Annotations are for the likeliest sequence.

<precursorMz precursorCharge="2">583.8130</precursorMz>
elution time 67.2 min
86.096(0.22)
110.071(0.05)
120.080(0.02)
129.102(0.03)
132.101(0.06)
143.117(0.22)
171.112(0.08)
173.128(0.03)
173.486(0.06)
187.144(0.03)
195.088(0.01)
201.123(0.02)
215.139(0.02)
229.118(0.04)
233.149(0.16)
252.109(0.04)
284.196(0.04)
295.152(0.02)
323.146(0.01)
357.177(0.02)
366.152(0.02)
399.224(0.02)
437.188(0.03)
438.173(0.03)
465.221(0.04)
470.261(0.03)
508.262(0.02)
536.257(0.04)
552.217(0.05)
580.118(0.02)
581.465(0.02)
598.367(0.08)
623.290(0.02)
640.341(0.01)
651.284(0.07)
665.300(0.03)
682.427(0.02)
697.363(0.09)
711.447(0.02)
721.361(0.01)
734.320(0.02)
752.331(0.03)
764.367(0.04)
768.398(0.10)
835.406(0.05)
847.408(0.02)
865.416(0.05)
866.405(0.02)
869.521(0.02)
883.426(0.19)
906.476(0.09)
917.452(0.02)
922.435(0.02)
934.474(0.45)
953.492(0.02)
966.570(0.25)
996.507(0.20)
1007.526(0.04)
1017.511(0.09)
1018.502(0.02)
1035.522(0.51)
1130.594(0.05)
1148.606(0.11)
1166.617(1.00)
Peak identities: {"y1 +I": 132.101, "y2 +T": 233.149, "y6": 640.341, "y7 +G": 697.363, "y8 +A": 768.398, "y9 +D": 883.426, "y10 +L": 996.507, "b2 +GI": 171.112, "b3 +L": 284.196, "b4 +D": 399.224, "b5 +A": 470.261, "b8 +GGH": 721.361, "b9 +N": 835.406, "b10 +V": 934.474, "b11 +T": 1035.522, "y2-18": 215.139, "y9-18": 865.416, "y9-17": 866.405, "b10-17": 917.452, "b11-18": 1017.511, "b11-17": 1018.502, "a2": 143.117, "a10": 906.476, "a11": 1007.526, "prec": 1166.617, "VT-28 internal": 173.128, "GH internal": 195.088, "VT internal": 201.123, "LD internal": 229.118, "HN internal": 252.109, "AGGH internal": 323.146, "LDAG internal": 357.177, "GGHN internal": 366.152, "L/I immonium": 86.096, "H immonium": 110.071}
Assignment: GILDAGGHNVTI (very strong)
Error: +2.0 ppm
Cleavages seen: 9 of 11
Source protein: 26S proteasome non-ATPase regulatory subunit 1 (PSMD1, Q99460)
Location: 735-746
Protein's organism: Homo sapiens
Residues whose order the peaks leave open: G1-I2, G7-H8

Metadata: Biological source: Homo sapiens. Sample details: run type: fraction series; strain: SK-N-MC expressing HLA-A*02:01; material: cells; health: Ewing sarcoma; treatment: untreated; extract: HLA class I peptides (bb7.2 immunoprecipitation); fraction: 2. The workflow contained no protease digestion step. The spectra were recorded on Orbitrap Fusion.